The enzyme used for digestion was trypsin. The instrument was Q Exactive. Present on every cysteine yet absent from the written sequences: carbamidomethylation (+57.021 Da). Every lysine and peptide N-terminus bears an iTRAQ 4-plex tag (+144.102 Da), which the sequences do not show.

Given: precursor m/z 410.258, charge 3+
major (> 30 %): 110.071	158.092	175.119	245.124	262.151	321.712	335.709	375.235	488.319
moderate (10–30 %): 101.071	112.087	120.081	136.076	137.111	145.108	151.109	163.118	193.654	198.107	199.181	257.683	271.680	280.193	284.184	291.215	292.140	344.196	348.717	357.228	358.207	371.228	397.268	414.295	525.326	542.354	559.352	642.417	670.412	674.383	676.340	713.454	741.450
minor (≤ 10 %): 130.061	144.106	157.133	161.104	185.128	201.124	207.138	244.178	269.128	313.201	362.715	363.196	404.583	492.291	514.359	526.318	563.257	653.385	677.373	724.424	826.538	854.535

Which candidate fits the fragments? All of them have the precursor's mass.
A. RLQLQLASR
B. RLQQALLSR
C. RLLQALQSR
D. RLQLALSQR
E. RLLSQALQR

B. How many b and y ions does each candidate match? 6 for A, 14 for B, 4 for C, 5 for D and 3 for E.

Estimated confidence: secure
Assigned peaks:
- 101.071: imm(Q)
- 112.087: imm(R-NH3)
- 145.108: whole tag
- 151.109: b1++
- 157.133: int(AL-CO)
- 158.092: y1-NH3
- 175.119: y1
- 185.128: int(AL)
- 201.124: int(LS)
- 245.124: y2-NH3
- 262.151: y2
- 271.680: b3++
- 335.709: b4++
- 357.228: y3-H2O
- 358.207: y3-NH3
- 362.715: b5-NH3++
- 371.228: b5++
- 375.235: y3
- 397.268: b2-NH3
- 404.583: precursor-NH3+++
- 414.295: b2
- 488.319: y4
- 514.359: a3
- 525.326: b3-NH3
- 542.354: b3
- 559.352: y5
- 642.417: a4
- 653.385: b4-NH3
- 670.412: b4
- 713.454: a5
- 724.424: b5-NH3
- 741.450: b5
- 826.538: a6
- 854.535: b6